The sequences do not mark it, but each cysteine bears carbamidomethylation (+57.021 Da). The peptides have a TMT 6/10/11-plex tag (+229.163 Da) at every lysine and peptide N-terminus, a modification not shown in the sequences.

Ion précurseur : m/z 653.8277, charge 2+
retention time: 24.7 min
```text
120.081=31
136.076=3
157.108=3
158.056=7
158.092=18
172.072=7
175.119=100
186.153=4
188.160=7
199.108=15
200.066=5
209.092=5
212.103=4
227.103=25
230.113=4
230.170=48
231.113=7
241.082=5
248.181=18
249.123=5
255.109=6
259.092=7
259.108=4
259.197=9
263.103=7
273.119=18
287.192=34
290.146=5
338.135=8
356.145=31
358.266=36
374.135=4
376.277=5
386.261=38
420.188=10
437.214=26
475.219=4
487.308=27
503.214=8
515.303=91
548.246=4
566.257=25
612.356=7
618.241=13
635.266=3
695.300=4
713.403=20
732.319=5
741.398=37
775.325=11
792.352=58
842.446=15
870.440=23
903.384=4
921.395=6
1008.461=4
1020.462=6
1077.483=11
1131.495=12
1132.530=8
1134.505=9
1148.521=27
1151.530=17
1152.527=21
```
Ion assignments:
- y(1) +R, 175.119
- y(2) +D, 290.146
- y(3) +F, 437.214
- y(4) +E, 566.257
- y(5) +E, 695.300
- y(6) +P, 792.352
- y(7) +E, 921.395
- y(8) +V, 1020.462
- b(1) +G, 287.192
- b(2) +V, 386.261
- b(3) +E, 515.303
- b(4) +P, 612.356
- b(5) +E, 741.398
- b(6) +E, 870.440
- b(8) +FD, 1132.530
- y(1)-H2O, 157.108
- y(1)-NH3, 158.092
- y(2)-NH3, 273.119
- y(3)-NH3, 420.188
- y(4)-H2O, 548.246
- y(6)-NH3, 775.325
- y(7)-H2O, 903.384
- a(1), 259.197
- a(2), 358.266
- a(3), 487.308
- a(5), 713.403
- a(6), 842.446
- int EP-CO, 199.108
- int EP-H2O, 209.092
- int EP, 227.103
- int EE-H2O, 241.082
- int EE, 259.092
- int FD, 263.103
- int EPE-H2O, 338.135
- int EPE, 356.145
- int PEEF, 503.214
- int PEEFD, 618.241
- Imm-F, 120.081
- whole tag, 230.170
First choice: GVEPEEFDR (99%)
Modifications: only the fixed ones; Elemental formula: C54[13C]4H88N13[15N]O20; Matched intensity: 81%; Protein's organism: Rattus norvegicus; Order not fixed by the main ion series: none

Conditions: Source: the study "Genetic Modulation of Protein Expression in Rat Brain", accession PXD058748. This one is from Rattus norvegicus. Sample conditions: material: whole brain. The digesting enzyme was trypsin. The measurements used Orbitrap Fusion as the mass spectrometer and HCD for fragmentation.